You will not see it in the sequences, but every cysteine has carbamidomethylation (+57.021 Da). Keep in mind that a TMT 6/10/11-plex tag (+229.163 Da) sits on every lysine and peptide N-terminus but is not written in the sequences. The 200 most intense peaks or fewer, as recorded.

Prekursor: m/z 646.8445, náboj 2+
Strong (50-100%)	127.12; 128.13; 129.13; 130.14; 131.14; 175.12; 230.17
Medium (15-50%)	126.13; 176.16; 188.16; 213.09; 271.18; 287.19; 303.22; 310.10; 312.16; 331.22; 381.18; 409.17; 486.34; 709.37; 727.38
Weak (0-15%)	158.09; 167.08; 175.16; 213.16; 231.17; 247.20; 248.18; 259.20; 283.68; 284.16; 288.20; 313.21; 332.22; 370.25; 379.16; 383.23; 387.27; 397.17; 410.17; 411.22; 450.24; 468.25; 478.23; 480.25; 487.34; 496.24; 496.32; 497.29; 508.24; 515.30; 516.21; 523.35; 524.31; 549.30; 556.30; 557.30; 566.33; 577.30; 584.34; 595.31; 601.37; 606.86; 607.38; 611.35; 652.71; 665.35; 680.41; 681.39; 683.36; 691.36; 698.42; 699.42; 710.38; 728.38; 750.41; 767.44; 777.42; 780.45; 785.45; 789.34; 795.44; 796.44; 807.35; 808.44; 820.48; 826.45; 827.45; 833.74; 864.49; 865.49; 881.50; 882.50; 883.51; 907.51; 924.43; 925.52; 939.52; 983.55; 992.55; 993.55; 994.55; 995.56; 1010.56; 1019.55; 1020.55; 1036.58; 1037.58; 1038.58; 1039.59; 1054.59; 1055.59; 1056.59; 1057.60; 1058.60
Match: T(ph)PSPDVVLR (prob. 0.60); or TPS(ph)PDVVLR (prob. 0.35)
These differ only in where the modification sits.
Source protein: LIM and calponin homology domains-containing protein 1 (LIMCH1, Q9UPQ0); Species: Homo sapiens
Assignments (top candidate): 175.12 (y1), 288.20 (y2), 387.27 (y3), 486.34 (y4), 601.37 (y5), 698.42 (y6), 785.45 (y7), 882.50 (y8), 508.24 (b2), 807.35 (b5), 158.09 (y1-NH3), 271.18 (y2-NH3), 370.25 (y3-NH3), 584.34 (y5-NH3), 680.41 (y6-H2O), 681.39 (y6-NH3), 767.44 (y7-H2O), 864.49 (y8-H2O), 497.29 (b3-H3PO4), 709.37 (b5-H3PO4), 789.34 (b5-H2O), 808.44 (b6-H3PO4), 907.51 (b7-H3PO4), 480.25 (a2), 312.16 (PDV internal), 397.17 (PSPD internal), 411.22 (PDVV internal), 496.24 (PSPDV internal), 524.31 (PDVVL internal), 595.31 (PSPDVV internal), 230.17 (cleaved tag), 126.13 (reporter), 127.12 (reporter), 128.13 (reporter), 129.13 (reporter), 130.14 (reporter), 131.14 (reporter), 231.17 (cleaved tag iso1), 487.34 (y4 iso1), 699.42 (y6 iso1), 710.38 (b5-H3PO4 iso1), 865.49 (y8-H2O iso1), 883.51 (y8 iso1)

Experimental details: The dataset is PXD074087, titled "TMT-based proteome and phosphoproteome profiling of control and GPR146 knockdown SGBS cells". The sample was obtained from Homo sapiens. Cleavage enzyme: trypsin. For these measurements the instrument was Orbitrap Fusion Lumos and fragmentation was done by HCD.